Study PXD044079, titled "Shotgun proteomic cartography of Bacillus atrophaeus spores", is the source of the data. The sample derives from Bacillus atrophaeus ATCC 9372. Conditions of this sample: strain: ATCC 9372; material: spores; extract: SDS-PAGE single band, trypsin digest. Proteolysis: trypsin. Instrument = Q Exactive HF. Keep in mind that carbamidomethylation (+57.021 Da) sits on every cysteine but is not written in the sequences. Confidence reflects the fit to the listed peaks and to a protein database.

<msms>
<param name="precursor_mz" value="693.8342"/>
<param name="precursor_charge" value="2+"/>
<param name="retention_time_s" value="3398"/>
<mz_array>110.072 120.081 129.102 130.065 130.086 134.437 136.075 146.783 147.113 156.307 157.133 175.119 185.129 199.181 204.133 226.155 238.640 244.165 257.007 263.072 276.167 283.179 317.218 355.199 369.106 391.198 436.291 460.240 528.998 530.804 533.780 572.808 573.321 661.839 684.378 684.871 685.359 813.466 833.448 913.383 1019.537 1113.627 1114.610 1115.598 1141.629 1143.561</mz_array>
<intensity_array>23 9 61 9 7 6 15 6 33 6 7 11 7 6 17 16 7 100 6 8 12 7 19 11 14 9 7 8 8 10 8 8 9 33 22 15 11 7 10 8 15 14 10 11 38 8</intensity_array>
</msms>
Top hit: M[Oxidation]DYKDTLLM[Oxidation]PK (confident, 99%)
Mods: oxidation on M1 and oxidation on M9
Molecular formula: C60H99N13O20S2
Calculated mass: 1385.6571 Da
Mass error: -2.3 ppm
Bond coverage: 5 of 10
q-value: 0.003
From protein: Isoleucine--tRNA ligase (ileS, A0ABM5LW45)
Order not shown by the fragments: M1-D2, Y3-K4, D5-L8
Marked peaks: {"y1-H2O+": 129.102, "y1-NH3+": 130.086, "Y immonium": 136.075, "y1+": 147.113, "y2-H2O+": 226.155, "y2+": 244.165, "b2+": 263.072, "y3+": 391.198, "parent-CH4SO++": 661.839, "y7+": 833.448}